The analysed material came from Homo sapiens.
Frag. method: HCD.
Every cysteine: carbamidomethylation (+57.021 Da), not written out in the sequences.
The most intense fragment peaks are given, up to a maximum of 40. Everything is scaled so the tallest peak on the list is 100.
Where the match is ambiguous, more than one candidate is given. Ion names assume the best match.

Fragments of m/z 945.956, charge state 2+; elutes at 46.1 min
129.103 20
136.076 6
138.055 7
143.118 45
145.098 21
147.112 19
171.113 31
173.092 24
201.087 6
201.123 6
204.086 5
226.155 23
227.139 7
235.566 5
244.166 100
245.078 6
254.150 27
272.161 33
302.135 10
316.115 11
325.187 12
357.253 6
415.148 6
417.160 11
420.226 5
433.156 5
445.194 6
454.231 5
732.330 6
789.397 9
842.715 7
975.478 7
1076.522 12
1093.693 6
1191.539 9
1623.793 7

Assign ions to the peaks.
* 147.11 = y1 +K
* 244.17 = y2 +P
* 357.25 = y3 +I
* 789.40 = y7
* 975.48 = y8 +W
* 1076.52 = y9 +T
* 1191.54 = y10 +D
* 171.11 = b2 +AV
* 272.16 = b3 +T
* 129.10 = y1-H2O
* 226.16 = y2-H2O
* 227.14 = y2-NH3
* 254.15 = b3-H2O
* 325.19 = b4-H2O
* 454.23 = b5-H2O
* 143.12 = a2
* 145.10 = int(TA-CO)
* 173.09 = int(TA)
* 201.09 = int(AE)
* 201.12 = int(VT)
* 245.08 = int(ED)
* 302.14 = int(TAE)
* 316.12 = int(AED)
* 417.16 = int(TAED)
* 433.16 = int(TDDT)
* 445.19 = int(DLDT)

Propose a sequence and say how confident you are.
1) AVTAEDLDTWTDDTIPK 99%